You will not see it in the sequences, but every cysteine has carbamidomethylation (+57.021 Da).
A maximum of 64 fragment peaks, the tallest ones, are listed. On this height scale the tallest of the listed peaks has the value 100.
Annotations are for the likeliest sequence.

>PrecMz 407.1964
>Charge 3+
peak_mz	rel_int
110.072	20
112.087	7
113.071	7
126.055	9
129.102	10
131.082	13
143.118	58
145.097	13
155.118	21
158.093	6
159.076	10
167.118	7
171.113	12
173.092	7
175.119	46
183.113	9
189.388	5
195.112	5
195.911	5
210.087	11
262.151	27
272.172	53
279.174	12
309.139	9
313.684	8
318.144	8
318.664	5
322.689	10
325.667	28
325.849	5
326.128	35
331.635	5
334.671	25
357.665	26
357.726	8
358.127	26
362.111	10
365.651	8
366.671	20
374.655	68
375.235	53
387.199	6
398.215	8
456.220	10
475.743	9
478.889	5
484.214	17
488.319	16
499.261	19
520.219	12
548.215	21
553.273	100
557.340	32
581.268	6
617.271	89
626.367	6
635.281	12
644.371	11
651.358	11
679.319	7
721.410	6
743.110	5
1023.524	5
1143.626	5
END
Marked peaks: -
Leading candidate: none found

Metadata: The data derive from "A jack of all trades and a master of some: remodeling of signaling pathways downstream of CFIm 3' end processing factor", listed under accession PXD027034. In terms of species, the sample is from Homo sapiens. Experimental condition: material: cultured cells (cell line). Measured on Q Exactive HF.